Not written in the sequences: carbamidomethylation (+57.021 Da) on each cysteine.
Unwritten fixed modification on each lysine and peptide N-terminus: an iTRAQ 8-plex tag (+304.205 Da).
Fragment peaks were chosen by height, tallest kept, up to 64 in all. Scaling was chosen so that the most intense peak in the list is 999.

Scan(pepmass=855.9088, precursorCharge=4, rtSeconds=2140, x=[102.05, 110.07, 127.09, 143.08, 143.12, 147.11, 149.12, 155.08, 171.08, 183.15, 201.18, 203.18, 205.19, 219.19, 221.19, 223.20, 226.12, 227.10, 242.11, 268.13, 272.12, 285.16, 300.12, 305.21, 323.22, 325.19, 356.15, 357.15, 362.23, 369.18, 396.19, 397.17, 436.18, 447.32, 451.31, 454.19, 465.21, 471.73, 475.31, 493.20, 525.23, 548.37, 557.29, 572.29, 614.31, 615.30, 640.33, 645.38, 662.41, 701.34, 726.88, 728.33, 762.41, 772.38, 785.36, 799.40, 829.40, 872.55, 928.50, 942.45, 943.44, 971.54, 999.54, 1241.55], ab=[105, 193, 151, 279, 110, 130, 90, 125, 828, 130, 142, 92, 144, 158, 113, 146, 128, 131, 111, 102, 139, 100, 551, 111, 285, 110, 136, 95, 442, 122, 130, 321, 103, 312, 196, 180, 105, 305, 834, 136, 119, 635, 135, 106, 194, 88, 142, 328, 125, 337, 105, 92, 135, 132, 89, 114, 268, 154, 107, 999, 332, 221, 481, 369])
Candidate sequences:
1. GLP[+15.9949]GP[+15.9949]P[+15.9949]GAP[+15.9949]GPQGFQGPP[+15.9949]GEP[+15.9949]GEP[+15.9949]GASGPMGPR	tentative, 40%
Peaks accounted for: 102.05 Imm-E, 242.11 internal-P[+15.9949]GA, 268.13 internal-P[+15.9949]GP, 300.12 internal-P[+15.9949]GE, 362.23 b1, 396.19 internal-P[+15.9949]GPQ, 397.17 internal-P[+15.9949]GP[+15.9949]P[+15.9949], 447.32 a2, 454.19 internal-P[+15.9949]GP[+15.9949]P[+15.9949]G, 471.73 y10++, 475.31 b2, 525.23 internal-P[+15.9949]GP[+15.9949]P[+15.9949]GA, 557.29 y5, 614.31 y6, 645.38 b4, 701.34 y7, 772.38 y8, 829.40 y9, 928.50 b7, 942.45 y10, 971.54 a8, 999.54 b8, 1241.55 y13

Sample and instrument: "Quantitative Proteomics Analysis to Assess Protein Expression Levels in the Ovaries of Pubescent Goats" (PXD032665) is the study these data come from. Organism: Capra hircus. Recorded for this sample: strain: Anhui white goat; material: ovary; itraq mix: prepubertal and pubertal ovaries. Proteolytic enzyme: trypsin. The instrument used was Q Exactive HF.